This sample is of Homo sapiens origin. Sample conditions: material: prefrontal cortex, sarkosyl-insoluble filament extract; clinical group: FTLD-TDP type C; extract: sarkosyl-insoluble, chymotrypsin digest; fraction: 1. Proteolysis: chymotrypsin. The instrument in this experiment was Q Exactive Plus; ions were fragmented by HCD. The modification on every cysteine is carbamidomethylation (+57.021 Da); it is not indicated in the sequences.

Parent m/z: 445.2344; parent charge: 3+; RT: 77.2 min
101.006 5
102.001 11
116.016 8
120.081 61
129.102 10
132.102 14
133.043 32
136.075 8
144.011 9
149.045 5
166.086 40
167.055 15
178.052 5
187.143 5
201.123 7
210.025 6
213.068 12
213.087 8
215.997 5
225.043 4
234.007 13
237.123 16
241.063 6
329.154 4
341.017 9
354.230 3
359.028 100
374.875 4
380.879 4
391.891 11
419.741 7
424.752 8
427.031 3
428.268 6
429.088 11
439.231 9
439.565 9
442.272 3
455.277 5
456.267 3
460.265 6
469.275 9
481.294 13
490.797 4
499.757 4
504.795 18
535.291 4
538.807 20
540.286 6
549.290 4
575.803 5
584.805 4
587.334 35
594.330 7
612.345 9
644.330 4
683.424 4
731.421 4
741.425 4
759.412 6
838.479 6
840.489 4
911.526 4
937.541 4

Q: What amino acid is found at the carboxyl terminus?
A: Phenylalanine (F)

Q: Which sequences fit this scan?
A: CPDLLRDKVAF 99%

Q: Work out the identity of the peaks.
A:
m/z 120.081: immonium F
m/z 133.043: a(1)
m/z 166.086: y(1)
m/z 237.123: y(2)
m/z 391.891: y(10)³⁺
m/z 424.752: y(7)²⁺
m/z 439.231: prec-H2O³⁺
m/z 439.565: prec-H2O³⁺ iso1
m/z 481.294: y(8)²⁺
m/z 499.757: b(8)²⁺
m/z 538.807: y(9)²⁺
m/z 540.286: b(9)-H2O²⁺
m/z 549.290: b(9)²⁺
m/z 575.803: b(10)-H2O²⁺
m/z 584.805: b(10)²⁺
m/z 587.334: y(10)²⁺